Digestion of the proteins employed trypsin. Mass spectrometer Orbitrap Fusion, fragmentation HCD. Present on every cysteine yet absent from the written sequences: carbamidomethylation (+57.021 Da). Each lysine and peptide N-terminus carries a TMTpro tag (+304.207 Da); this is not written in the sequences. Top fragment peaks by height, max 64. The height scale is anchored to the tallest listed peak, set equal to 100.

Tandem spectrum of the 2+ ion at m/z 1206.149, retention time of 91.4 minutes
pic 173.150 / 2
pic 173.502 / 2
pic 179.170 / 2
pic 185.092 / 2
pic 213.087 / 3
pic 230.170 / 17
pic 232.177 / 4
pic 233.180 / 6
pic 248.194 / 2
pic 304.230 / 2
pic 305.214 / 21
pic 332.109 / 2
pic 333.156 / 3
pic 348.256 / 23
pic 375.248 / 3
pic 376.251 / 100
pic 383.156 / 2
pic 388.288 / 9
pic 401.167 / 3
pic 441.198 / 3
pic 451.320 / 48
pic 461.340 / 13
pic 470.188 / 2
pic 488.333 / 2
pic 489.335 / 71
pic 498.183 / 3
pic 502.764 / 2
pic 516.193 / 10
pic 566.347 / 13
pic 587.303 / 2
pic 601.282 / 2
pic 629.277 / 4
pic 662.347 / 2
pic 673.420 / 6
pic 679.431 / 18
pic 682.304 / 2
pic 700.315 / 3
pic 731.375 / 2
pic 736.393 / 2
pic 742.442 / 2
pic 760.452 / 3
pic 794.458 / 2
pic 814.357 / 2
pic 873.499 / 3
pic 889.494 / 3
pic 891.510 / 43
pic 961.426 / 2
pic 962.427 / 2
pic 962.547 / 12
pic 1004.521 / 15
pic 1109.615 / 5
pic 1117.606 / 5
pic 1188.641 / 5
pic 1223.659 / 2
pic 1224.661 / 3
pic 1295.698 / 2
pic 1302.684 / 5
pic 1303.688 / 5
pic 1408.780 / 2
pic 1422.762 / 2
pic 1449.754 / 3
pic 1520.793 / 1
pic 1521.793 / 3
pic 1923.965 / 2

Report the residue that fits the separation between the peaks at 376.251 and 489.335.
Difference 113.084, in line with leucine or isoleucine (L/I) (residue mass 113.084).

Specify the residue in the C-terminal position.
K (lysine).

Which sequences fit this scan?
ALPSSEDLANFAPDLDK
Match probability: 99%

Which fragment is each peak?
376.251: b1, 489.335: b2, 451.320: y1, 891.510: y5, 348.256: a1, 305.214: whole tag, 679.431: y3, 1004.521: b7, 461.340: a2, 566.347: y2, 962.547: y6, 516.193: internal PSSED, 673.420: b4, 1117.606: b8, 1303.688: b10 iso1, 1188.641: b9, 1109.615: y7, 1302.684: b10, 629.277: internal PSSEDL, 441.198: internal PDLD, 401.167: internal PSSE, 889.494: b6, 760.452: b5, 333.156: internal ANF, 873.499: y5-H2O, 213.087: internal PD, 1449.754: b11, 794.458: y4, 185.092: internal PS, 1223.659: y8, 332.109: internal SED, 742.442: b5-H2O, 1520.793: b12

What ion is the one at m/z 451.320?
The signal at m/z 451.320 corresponds to y1, namely the last residue (K), charge 1+.

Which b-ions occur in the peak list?
b1, b2, b4, b5, b6, b7, b8, b9, b10, b11 and b12.